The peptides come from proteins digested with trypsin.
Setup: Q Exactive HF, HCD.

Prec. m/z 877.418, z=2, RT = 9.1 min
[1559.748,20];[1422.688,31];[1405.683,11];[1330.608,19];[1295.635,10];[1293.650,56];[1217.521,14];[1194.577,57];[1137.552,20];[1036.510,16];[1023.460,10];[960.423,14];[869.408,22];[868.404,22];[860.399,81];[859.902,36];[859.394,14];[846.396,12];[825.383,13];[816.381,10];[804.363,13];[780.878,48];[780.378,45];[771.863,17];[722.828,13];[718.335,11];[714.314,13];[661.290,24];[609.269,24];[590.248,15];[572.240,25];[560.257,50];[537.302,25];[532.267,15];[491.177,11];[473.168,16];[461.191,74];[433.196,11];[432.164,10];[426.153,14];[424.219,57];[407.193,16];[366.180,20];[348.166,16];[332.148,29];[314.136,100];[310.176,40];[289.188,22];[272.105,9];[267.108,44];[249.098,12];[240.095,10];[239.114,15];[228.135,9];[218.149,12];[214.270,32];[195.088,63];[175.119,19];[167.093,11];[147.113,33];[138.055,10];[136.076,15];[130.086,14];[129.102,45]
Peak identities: 147.113: y1, 310.176: y2, 424.219: y3, 537.302: y4, 1036.510: y9, 1137.552: y10, 1194.577: y11, 1293.650: y12, 1422.688: y13, 1559.748: y14, 780.378: y14^2+, 195.088: b2, 332.148: b3, 461.191: b4, 560.257: b5, 718.335: b7, 960.423: b10, 1217.521: b12, 609.269: b12^2+, 1330.608: b13, 722.828: b14^2+, 804.363: b15^2+, 129.102: y1-H2O, 130.086: y1-NH3, 407.193: y3-NH3, 1405.683: y13-NH3, 771.863: y14-NH3^2+, 314.136: b3-H2O, 714.314: b14-NH3^2+, 167.093: a2, 433.196: a4, 532.267: a5, 868.404: p-H2O^2+, 228.135: int IN, 239.114: int HE-CO, 249.098: int HE-H2O, 267.108: int HE, 348.166: int HEV-H2O, 366.180: int HEV, 136.076: immonium Y, 780.878: y14^2+ isotope
Proposed peptides:
1) GHHEVGTGGQQEINYK (prob. 99%)
PTMs: none
Backbone bonds with an ion: 11 of 15
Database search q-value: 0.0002
Neutral mass: 1752.821 Da
Order not shown by the fragments: G1-H2, G8-Q10, Q11-E12